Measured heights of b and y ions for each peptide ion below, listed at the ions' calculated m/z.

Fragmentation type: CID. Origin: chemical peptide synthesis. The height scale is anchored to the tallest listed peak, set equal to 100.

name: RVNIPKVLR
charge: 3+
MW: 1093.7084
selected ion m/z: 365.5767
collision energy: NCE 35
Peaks
306.713 <100> [y5 2+]
483.304 <85> [b4]
387.271 <77> [y3]
612.419 <44> [y5]
370.220 <40> [b3]
515.366 <38> [y4]
288.203 <20> [y2]
175.119 <12> [y1]
404.264 <11> [b7 2+]
469.811 <6> [y8 2+]
256.177 <4> [b2]
354.729 <4> [b6 2+]
460.806 <3> [b8 2+]
708.452 <3> [b6]
194.139 <2> [y3 2+]
258.187 <2> [y4 2+]
185.614 <1> [b3 2+]
420.277 <1> [y7 2+]

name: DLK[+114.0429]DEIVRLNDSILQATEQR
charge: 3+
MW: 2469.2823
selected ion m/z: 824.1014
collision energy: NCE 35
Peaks
1000.524 <100> [y17 2+]
845.448 <74> [y7]
869.970 <61> [b14 2+]
732.363 <54> [y6]
934.000 <49> [b15 2+]
604.305 <43> [y5]
969.518 <42> [b16 2+]
772.413 <35> [y13 2+]
533.268 <30> [y4]
756.886 <27> [b12 2+]
471.256 <19> [b3]
1045.564 <18> [y9]
878.489 <17> [y15 2+]
713.370 <16> [b11 2+]
943.010 <16> [y16 2+]
715.326 <13> [b5]
813.428 <13> [b13 2+]
927.478 <13> [b7]
958.532 <10> [y8]
303.178 <9> [y2]
432.220 <9> [y3]
586.283 <9> [b4]
1020.042 <9> [b17 2+]
1121.593 <9> [y18 2+]
1160.591 <8> [y10]
598.835 <6> [b9 2+]
655.857 <6> [b10 2+]
828.410 <6> [b6]
1084.563 <6> [b18 2+]
1148.593 <6> [b19 2+]
1274.634 <5> [y11]
542.293 <4> [b8 2+]
1083.579 <4> [b8]
1196.663 <4> [b9]
414.709 <3> [b6 2+]
423.227 <3> [y7 2+]
1625.849 <3> [b13]
358.167 <2> [b5 2+]
694.362 <2> [y12 2+]
1310.706 <2> [b10]
1387.718 <2> [y12]
1425.733 <2> [b11]
293.645 <1> [b4 2+]
366.685 <1> [y6 2+]
1512.765 <1> [b12]

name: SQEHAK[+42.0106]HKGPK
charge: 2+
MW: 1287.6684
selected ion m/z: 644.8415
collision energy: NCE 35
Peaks
566.341 <100> [y5]
571.789 <62> [b10 2+]
988.496 <41> [b8]
723.342 <27> [b6]
472.775 <24> [y8 2+]
301.187 <23> [y3]
807.484 <21> [y7]
860.401 <18> [b7]
1045.517 <18> [b9]
216.098 <11> [b2]
494.752 <10> [b8 2+]
736.446 <10> [y6]
1073.585 <8> [y9]
523.262 <7> [b9 2+]
429.282 <6> [y4]
482.199 <6> [b4]
244.166 <5> [y2]
345.140 <5> [b3]
362.175 <5> [b6 2+]
601.325 <5> [y10 2+]
944.542 <4> [y8]
1142.570 <2> [b10]

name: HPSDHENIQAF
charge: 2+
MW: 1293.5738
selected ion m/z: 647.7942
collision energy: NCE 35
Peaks
565.255 <100> [b10 2+]
529.736 <50> [b9 2+]
530.738 <19> [y9 2+]
930.406 <15> [b8]
579.265 <12> [y10 2+]
465.707 <9> [b8 2+]
235.119 <7> [b2]
574.237 <6> [b5]
1060.469 <6> [y9]
409.165 <5> [b7 2+]
365.182 <4> [y3]
703.279 <3> [b6]
817.322 <3> [b7]
478.266 <2> [y4]
1058.465 <2> [b9]
1157.522 <2> [y10]
237.123 <1> [y2]
437.178 <1> [b4]
592.309 <1> [y5]

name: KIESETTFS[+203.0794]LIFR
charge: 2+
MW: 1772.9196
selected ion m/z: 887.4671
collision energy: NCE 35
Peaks
1187.631 <100> [y8]
587.304 <75> [b5]
985.535 <70> [y6]
1403.705 <67> [y10]
1532.748 <67> [y11]
789.399 <48> [b7]
936.467 <47> [b8]
1086.583 <45> [y7]
838.467 <44> [y5]
548.355 <37> [y4]
322.187 <34> [y2]
688.351 <28> [b6]
1645.832 <28> [y12]
371.229 <26> [b3]
1316.673 <22> [y9]
435.271 <20> [y3]
1452.747 <12> [b11]
670.335 <11> [b10 2+]
1339.663 <8> [b10]
458.261 <7> [b4]
800.411 <6> [b12 2+]
766.878 <5> [y11 2+]
1599.815 <4> [b12]
823.420 <3> [y12 2+]
543.795 <2> [y7 2+]
658.840 <2> [y9 2+]
702.356 <2> [y10 2+]
344.679 <1> [b6 2+]
493.271 <1> [y6 2+]
1226.579 <1> [b9]

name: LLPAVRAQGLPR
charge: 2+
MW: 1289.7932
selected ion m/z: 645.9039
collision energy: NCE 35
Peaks
532.820 <100> [y10 2+]
1019.636 <33> [b10]
641.373 <18> [y6]
272.172 <14> [y2]
570.336 <14> [y5]
442.277 <11> [y4]
589.362 <11> [y11 2+]
1116.689 <11> [b11]
1064.632 <10> [y10]
849.531 <7> [b8]
906.552 <7> [b9]
385.256 <5> [y3]
650.435 <5> [b6]
227.175 <4> [b2]
399.241 <4> [y7 2+]
494.334 <4> [b5]
721.472 <4> [b7]
797.474 <4> [y7]
361.240 <3> [b7 2+]
395.265 <3> [b4]
425.269 <3> [b8 2+]
448.775 <3> [y8 2+]
510.322 <3> [b10 2+]
558.848 <3> [b11 2+]
324.228 <1> [b3]
967.580 <1> [y9]

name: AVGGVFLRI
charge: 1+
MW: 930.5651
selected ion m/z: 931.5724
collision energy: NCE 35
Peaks
800.478 <100> [b8]
531.293 <33> [b6]
384.224 <17> [b5]
644.377 <17> [b7]
401.287 <8> [y3]
761.467 <8> [y7]